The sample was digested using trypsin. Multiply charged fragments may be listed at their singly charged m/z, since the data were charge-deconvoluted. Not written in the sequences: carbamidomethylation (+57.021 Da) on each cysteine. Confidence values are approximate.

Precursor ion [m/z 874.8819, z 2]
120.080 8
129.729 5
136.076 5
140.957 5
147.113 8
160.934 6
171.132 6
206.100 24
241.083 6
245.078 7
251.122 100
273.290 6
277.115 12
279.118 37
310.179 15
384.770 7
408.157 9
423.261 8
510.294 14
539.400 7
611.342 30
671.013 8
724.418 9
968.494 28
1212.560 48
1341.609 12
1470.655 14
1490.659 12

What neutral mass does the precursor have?
That works out to 1747.749 Da: (m/z − 1.00728) × 2.

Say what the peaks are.
mz,ion
147.11,y(1) +K
310.18,y(2) +Y
423.26,y(3) +L
510.29,y(4) +S
611.34,y(5) +T
724.42,y(6) +I
968.49,y(8) +DE
1212.56,y(10) +N(+0.98)E
1341.61,y(11) +E
1470.66,y(12) +E
279.12,b(2) +MF
408.16,b(3) +E
251.12,a(2)
245.08,EN(+0.98) internal
120.08,imm. F
136.08,imm. Y

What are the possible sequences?
  MFEEN(+0.98)EDEITSLYK - 95%